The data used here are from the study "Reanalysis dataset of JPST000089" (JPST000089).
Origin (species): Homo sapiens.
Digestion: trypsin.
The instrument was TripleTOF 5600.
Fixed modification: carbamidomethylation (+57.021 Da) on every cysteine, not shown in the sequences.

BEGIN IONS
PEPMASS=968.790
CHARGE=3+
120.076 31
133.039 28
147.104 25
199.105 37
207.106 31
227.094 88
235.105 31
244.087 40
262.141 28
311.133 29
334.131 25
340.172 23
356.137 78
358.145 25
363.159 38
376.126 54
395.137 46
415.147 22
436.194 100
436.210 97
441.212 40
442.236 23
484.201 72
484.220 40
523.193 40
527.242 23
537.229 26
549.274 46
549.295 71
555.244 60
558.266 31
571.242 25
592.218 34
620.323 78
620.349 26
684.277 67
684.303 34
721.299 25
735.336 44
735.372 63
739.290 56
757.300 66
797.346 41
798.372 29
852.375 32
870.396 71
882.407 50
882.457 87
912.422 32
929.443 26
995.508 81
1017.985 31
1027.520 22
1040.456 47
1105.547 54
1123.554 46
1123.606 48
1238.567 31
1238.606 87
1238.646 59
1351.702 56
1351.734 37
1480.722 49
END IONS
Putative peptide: SFCSQFLPEEQAEIDQLFDALSSDK
Match probability: 0.99
Other possibilities: n/a
Formula: C127H190N30O46S
Monoisotopic mass: 2903.3171 Da
Explained intensity: 37%
Organism: Homo sapiens
Precursor neutral mass: 2903.348 Da
Residues whose order the peaks leave open: S1-F2, S4-F6, P8-A12, E13-I14, F18-D19, D24-K25
Assignments: 436.210: y4; 1238.606: y11; 995.508: y9; 620.323: y6; 549.295: y5; 870.396: b7; 757.300: b6; 555.244: internal PEEQA; 739.290: b6-H2O; 1105.547: y10-H2O; 882.407: y8; 1480.722: y13; 395.137: b3; 1123.554: y10; 592.218: b5-H2O; 852.375: b7-H2O; 235.105: b2; 1017.985: y18++; 262.141: y2